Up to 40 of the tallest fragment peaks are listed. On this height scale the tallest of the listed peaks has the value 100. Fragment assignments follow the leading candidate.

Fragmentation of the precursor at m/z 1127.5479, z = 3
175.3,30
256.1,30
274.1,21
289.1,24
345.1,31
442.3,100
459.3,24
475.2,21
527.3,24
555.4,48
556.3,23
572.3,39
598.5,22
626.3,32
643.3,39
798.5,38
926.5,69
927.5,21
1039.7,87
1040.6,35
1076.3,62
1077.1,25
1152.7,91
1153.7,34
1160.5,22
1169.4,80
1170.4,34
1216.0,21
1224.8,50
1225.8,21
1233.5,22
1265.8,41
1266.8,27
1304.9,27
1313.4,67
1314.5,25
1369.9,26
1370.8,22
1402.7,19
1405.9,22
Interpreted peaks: 175.3 = y1, 442.3 = y4, 555.4 = y5, 798.5 = y7, 926.5 = y8, 1039.7 = y9, 1152.7 = y10, 1265.8 = y11, 1402.7 = y12, 1076.3 = y19++, 1169.4 = y20++, 1233.5 = y21++, 1313.4 = y22++, 1369.9 = y23++, 274.1 = b3, 345.1 = b4, 459.3 = b5, 572.3 = b6, 643.3 = b7, 256.1 = b3-H2O, 626.3 = b7-NH3, 1160.5 = y20-NH3++ or y20-H2O++, 556.3 = y5 M+1, 927.5 = y8 M+1, 1040.6 = y9 M+1, 1153.7 = y10 M+1, 1266.8 = y11 M+1
Rank 1: DTGANLAIC[+57.0215]QWGFDDEANHLLLQNELPAVR (99%)
Modifications: carbamidomethylation on C9; Elemental formula: C147H226N42O48S; Monoisotopic mass: 3379.6255 Da; Mass error: -1.1 ppm; Matched intensity: 77%; Backbone bonds with an ion: 18 of 29; Protein match: Chaperonin containing TCP1 subunit 5 (A0A913YCZ5); Protein positions: 29-58

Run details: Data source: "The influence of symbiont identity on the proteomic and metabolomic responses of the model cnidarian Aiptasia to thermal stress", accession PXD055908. Species of origin: Exaiptasia diaphana. The peptides come from proteins digested with trypsin. The instrument in this experiment was Orbitrap Fusion Lumos; ions were fragmented by HCD. Fragment tolerance: 0.5 m/z.